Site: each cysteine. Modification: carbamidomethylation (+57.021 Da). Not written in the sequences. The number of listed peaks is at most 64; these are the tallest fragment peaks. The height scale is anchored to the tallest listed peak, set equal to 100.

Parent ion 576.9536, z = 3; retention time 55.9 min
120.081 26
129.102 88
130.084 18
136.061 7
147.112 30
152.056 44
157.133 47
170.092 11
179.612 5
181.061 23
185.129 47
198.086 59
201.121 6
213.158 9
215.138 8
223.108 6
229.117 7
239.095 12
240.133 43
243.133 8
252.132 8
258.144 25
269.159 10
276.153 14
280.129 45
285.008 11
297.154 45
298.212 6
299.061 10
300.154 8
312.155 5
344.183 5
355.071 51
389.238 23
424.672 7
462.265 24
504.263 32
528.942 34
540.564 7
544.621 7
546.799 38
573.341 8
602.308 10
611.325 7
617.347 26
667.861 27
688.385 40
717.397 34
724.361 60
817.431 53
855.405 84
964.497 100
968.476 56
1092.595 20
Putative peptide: S[+79.9663]QVIEKFEALDIEK, almost certain, 99%
Modifications: phosphorylation on S1
Mass error: +0.4 ppm
Intensity explained: 59%
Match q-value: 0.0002
Protein: Myosin phosphatase Rho-interacting protein (MPRIP, Q6WCQ1)
Residues: 301-314
Taxon: Homo sapiens
Neutral mass: 1727.839 Da
Interpreted peaks: 120.081 (imm F), 129.102 (y1-H2O), 130.084 (y1-NH3), 147.112 (y1), 157.133 (internal AL-CO), 185.129 (internal AL), 198.086 (b2-H3PO4), 201.121 (internal LD-CO), 213.158 (internal VI), 215.138 (internal IE-CO), 229.117 (internal LD), 243.133 (internal IE), 258.144 (y2-H2O), 276.153 (y2), 297.154 (b3-H3PO4), 300.154 (internal ALD), 389.238 (y3), 504.263 (y4), 546.799 (y9++), 602.308 (y10-H2O++), 611.325 (y10++), 617.347 (y5), 667.861 (y11++), 688.385 (y6), 717.397 (y12++), 817.431 (y7), 964.497 (y8), 1092.595 (y9)

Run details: The sample was prepared from Homo sapiens. Proteomic and phosphoproteomic profiling of a panel of AML, esophageal and hepatocellular carcinoma cell lines, each grown in three independent cultures, to train a machine learning model that ranks anti-cancer drugs by efficacy. Runs are basal profiles without drug treatment. Conditions of this sample: material: cancer cell line. Protease for the digest: trypsin. Measured on Q Exactive Plus.